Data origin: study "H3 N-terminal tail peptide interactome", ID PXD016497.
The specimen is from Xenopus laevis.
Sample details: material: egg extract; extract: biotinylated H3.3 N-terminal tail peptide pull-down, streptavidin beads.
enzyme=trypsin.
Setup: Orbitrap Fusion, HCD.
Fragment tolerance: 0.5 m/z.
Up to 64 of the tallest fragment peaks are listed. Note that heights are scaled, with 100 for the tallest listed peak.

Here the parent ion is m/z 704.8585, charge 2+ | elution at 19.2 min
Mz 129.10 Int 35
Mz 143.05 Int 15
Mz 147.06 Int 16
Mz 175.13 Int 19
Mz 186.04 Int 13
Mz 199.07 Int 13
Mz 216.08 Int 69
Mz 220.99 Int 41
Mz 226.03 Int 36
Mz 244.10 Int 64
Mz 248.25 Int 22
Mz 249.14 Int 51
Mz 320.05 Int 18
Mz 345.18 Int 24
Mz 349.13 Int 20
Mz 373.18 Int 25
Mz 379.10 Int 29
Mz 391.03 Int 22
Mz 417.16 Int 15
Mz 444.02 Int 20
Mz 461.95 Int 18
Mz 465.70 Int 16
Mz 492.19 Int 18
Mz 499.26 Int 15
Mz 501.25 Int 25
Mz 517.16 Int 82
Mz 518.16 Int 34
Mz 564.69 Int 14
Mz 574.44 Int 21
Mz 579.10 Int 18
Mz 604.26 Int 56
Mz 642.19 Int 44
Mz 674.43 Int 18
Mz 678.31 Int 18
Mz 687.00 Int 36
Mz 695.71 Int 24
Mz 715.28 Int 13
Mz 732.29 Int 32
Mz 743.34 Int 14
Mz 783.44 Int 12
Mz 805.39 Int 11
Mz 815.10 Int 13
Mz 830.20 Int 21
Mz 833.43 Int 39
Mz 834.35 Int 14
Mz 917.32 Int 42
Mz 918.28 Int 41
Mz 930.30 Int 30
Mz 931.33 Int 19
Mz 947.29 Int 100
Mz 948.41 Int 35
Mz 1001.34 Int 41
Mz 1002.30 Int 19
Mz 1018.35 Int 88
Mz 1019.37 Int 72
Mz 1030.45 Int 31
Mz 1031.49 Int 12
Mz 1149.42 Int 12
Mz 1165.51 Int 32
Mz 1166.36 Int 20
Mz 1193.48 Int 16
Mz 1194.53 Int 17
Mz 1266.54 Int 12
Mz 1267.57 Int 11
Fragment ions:
y1-H2O 129.10
b2 143.05
y1 147.06
a3 216.08
b3-H2O 226.03
b3 244.10
y2 248.25
y3 349.13
b4-H2O 373.18
b4 391.03
y8++ 417.16
b5-H2O 444.02
b5 461.95
y5-H2O 499.26
y5 517.16
y5 13C 518.16
y6 604.26
p-H2O++ 695.71
y7-NH3 715.28
y7 732.29
b8 805.39
y8 833.43
y8 13C 834.35
y9 947.29
y9 13C 948.41
y10 1018.35
y10 13C 1019.37
y11 1165.51
y11 13C 1166.36
y12 1266.54
y12 13C 1267.57
Proposed sequence: AATFANTQSPATTK
Reliability: very high
Runners-up: n/a
Mods: none
Molecular formula: C60H97N17O22
Intensity explained: 58%
Cleavages seen: 11 of 13
Protein: BAT2 N-terminal domain-containing protein (XELAEV_18025442mg, A0A974HLV1)
Position in protein: 1555-1568
Protein's organism: Xenopus laevis
Precursor neutral mass: 1407.702 Da